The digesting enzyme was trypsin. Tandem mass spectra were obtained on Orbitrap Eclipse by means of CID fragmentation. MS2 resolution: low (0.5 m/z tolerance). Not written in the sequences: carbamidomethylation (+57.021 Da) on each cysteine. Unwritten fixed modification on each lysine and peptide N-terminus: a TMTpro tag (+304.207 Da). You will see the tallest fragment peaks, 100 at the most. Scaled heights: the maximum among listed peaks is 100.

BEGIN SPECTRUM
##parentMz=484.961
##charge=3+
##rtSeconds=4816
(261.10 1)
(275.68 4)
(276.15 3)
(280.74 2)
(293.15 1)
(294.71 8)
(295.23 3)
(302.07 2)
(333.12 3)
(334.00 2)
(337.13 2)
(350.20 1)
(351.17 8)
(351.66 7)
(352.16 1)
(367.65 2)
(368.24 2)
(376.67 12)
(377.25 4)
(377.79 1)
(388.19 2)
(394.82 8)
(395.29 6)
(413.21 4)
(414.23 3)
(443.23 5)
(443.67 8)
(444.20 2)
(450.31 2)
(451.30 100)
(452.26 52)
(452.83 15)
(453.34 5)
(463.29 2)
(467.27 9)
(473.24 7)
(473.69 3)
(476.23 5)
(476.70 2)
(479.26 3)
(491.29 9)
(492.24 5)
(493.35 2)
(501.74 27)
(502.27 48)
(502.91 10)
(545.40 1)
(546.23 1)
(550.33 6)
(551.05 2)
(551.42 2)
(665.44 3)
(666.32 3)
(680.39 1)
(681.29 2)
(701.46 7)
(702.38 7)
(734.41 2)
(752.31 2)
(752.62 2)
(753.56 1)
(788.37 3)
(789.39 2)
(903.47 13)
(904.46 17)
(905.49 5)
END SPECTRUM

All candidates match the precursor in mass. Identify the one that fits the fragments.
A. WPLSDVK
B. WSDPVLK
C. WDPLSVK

A

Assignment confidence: 99%
Peak identities:
y1: 451.30
b6 2+: 502.27
b5: 903.47
y4 2+: 376.67
b1: 491.29
b4 2+: 394.82
b3: 701.46
y2: 550.33
y2 2+: 275.68
b4: 788.37
y3: 665.44
a1: 463.29
b4 isotope: 789.39